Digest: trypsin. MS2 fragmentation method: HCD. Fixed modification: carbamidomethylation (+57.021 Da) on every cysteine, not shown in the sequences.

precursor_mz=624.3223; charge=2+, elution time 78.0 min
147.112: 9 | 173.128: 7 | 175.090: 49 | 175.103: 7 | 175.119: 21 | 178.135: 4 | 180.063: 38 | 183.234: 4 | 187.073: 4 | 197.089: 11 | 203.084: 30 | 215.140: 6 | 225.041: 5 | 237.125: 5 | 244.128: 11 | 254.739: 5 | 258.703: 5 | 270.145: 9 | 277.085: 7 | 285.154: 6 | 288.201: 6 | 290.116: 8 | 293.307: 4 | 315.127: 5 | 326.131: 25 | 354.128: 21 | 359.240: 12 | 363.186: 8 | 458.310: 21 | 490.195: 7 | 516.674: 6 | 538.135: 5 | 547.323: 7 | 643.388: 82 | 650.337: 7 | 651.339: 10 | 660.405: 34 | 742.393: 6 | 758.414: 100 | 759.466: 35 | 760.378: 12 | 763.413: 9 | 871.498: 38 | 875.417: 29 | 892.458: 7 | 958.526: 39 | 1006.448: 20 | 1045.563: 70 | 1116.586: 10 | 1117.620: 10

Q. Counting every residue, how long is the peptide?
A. Length: 12 residues.

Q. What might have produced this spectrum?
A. MASSLDGQVALR
Probability correct: 0.99

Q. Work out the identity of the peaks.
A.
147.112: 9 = ? | 173.128: 7 = ? | 175.090: 49 = a2 | 175.103: 7 = ? | 175.119: 21 = y1 | 178.135: 4 = ? | 180.063: 38 = ? | 183.234: 4 = ? | 187.073: 4 = ? | 197.089: 11 = ? | 203.084: 30 = b2 | 215.140: 6 = ? | 225.041: 5 = ? | 237.125: 5 = ? | 244.128: 11 = ? | 254.739: 5 = ? | 258.703: 5 = ? | 270.145: 9 = ? | 277.085: 7 = ? | 285.154: 6 = internal GQV | 288.201: 6 = y2 | 290.116: 8 = b3 | 293.307: 4 = ? | 315.127: 5 = ? | 326.131: 25 = ? | 354.128: 21 = ? | 359.240: 12 = y3 | 363.186: 8 = ? | 458.310: 21 = y4 | 490.195: 7 = ? | 516.674: 6 = ? | 538.135: 5 = ? | 547.323: 7 = ? | 643.388: 82 = y6 | 650.337: 7 = ? | 651.339: 10 = ? | 660.405: 34 = ? | 742.393: 6 = ? | 758.414: 100 = y7 | 759.466: 35 = ? | 760.378: 12 = ? | 763.413: 9 = ? | 871.498: 38 = y8 | 875.417: 29 = ? | 892.458: 7 = ? | 958.526: 39 = y9 | 1006.448: 20 = ? | 1045.563: 70 = y10 | 1116.586: 10 = y11 | 1117.620: 10 = ?
Further peaks fit a co-eluting peptide: M(ox)ENVVIVSSVR/2 at m/z 624.84, with b2 277.085, b4 490.195, y5 547.323, y6 660.405, y7 759.466